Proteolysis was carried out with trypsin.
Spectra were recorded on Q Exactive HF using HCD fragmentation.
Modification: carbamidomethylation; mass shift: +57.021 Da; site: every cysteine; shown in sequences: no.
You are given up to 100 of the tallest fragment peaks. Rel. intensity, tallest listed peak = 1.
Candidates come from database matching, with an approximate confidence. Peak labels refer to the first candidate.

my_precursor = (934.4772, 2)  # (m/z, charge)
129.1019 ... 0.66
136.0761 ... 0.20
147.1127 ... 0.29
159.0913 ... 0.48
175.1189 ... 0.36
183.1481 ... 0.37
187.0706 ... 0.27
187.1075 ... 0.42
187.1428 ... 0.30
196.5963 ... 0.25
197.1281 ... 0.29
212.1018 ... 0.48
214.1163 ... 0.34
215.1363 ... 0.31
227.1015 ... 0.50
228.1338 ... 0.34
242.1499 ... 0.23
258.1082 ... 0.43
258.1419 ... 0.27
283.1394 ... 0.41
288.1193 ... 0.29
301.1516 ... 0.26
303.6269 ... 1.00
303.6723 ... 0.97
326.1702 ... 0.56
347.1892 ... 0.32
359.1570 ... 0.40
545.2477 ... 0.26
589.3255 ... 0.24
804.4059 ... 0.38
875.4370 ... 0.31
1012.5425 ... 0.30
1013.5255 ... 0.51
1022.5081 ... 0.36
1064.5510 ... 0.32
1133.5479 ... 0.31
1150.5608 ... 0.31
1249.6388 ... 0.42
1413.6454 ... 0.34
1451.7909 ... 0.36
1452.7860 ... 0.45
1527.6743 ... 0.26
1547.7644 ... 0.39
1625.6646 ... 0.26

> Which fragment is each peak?
m/z 147.1127: y1 +K
m/z 347.1892: y3 +AE
m/z 589.3255: y5 +EL
m/z 804.4059: y7 +SQ
m/z 875.4370: y8 +A
m/z 1022.5081: y9 +F
m/z 1150.5608: y10 +Q
m/z 1249.6388: y11 +V
m/z 215.1363: b2 +IT
m/z 1064.5510: b10
m/z 129.1019: y1-H2O
m/z 258.1419: y2-H2O
m/z 197.1281: b2-H2O
m/z 1133.5479: b11-H2O
m/z 187.1428: a2
m/z 258.1082: int(GEA)
m/z 288.1193: int(TGE)
m/z 359.1570: int(TGEA)

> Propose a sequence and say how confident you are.
- ITGEAFVQFASQELAEK	98%

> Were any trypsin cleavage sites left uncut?
No missed sites.

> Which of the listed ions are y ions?
y1, y3, y5, y7, y8, y9, y10 and y11.